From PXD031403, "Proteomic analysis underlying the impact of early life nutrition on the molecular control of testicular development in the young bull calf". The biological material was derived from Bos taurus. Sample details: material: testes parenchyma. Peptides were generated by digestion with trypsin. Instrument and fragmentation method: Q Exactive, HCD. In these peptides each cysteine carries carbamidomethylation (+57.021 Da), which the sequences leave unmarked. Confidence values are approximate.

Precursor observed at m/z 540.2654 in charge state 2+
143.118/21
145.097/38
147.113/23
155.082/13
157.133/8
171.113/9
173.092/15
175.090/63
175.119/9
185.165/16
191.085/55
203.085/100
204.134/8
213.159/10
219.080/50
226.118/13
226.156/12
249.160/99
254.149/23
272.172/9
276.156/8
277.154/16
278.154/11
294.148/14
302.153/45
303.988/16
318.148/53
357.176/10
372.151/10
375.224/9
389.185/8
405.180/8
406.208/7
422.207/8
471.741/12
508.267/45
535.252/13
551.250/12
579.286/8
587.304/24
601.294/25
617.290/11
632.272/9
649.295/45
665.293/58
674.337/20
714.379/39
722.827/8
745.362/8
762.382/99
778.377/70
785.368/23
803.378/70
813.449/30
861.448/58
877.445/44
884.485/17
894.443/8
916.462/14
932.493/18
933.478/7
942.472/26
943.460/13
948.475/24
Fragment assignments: {"y1+": 147.113, "a2+": 175.090, "b2+": 203.085, "y2+": 294.148, "b3+": 302.153, "int. LNE": 357.176, "int. NEQ": 372.151, "y3-NH3+": 405.180, "y3+": 422.207, "precursor-CH4SO++": 508.267, "y4+": 551.250, "y5-CH4SO+": 601.294, "y5+": 665.293, "y6-CH4SO+": 714.379, "y6+": 778.377, "y7-CH4SO+": 813.449, "y7+": 877.445, "y8-CH4SO+": 884.485, "y8+": 948.475}
Assignment: MAVLNEQM(ox)K, 80%; alternatively M(ox)AVLNEQMK, 15%
Protein match: Nuclear autoantigenic sperm protein (NASP, Q2T9P4)